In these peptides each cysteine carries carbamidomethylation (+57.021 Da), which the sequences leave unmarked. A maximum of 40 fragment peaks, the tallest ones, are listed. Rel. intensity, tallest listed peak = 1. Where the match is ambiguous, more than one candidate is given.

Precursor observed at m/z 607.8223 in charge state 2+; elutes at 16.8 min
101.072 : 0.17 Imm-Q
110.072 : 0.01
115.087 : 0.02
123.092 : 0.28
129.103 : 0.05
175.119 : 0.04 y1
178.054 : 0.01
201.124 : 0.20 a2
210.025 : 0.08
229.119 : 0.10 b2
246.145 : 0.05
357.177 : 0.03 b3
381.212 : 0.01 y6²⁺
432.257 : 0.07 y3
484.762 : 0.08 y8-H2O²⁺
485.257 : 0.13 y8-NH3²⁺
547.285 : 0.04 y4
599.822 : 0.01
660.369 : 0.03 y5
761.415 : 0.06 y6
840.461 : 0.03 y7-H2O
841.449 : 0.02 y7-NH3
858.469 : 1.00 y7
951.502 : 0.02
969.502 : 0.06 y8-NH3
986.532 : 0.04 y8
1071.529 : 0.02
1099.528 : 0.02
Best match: DLQPTIDKER
Confidence in the match: 0.99
Modified residues: none
Formula: C51H87N15O19
Calculated mass: 1213.6303 Da
Error: -0.2 ppm
Backbone bonds with an ion: 7 of 9
Organism: Acanthamoeba castellanii
Neutral mass: 1213.630 Da
Order not fixed by the main ion series: D1-L2, K8-E9

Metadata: Sample organism: Acanthamoeba castellanii str. Neff. For digestion, trypsin was used.